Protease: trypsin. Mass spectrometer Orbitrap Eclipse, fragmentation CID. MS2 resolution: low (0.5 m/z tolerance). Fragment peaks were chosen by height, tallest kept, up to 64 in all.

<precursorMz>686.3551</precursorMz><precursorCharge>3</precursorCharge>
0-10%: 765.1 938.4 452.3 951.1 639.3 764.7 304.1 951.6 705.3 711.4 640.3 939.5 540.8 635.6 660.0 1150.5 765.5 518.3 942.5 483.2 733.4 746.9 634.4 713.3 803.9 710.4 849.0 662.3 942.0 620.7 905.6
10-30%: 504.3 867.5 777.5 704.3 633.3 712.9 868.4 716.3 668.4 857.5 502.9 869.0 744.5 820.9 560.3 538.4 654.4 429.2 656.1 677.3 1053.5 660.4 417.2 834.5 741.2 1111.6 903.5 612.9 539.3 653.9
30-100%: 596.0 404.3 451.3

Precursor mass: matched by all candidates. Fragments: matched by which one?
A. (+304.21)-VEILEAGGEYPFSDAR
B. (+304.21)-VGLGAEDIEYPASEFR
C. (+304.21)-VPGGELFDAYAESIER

C, i.e. (+304.21)-VPGGELFDAYAESIER. Matched fragment ions of the b and y series: 1 for A, 5 for B and 11 for C.

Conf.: very strong, 99%
Assignments:
304.1 → y2
404.3 → b1
417.2 → y3
504.3 → y4
518.3 → y9-H2O++
560.3 → b8++
596.0 → b9++
633.3 → y5
634.4 → y5 M+1
668.4 → b10-H2O++
677.3 → b10++
704.3 → y6
705.3 → y6 M+1
712.9 → b11++ or y12-H2O++
744.5 → b5
777.5 → b12++
820.9 → b13++
857.5 → b6
867.5 → y7
938.4 → y8
939.5 → y8 M+1
942.0 → b15++
1053.5 → y9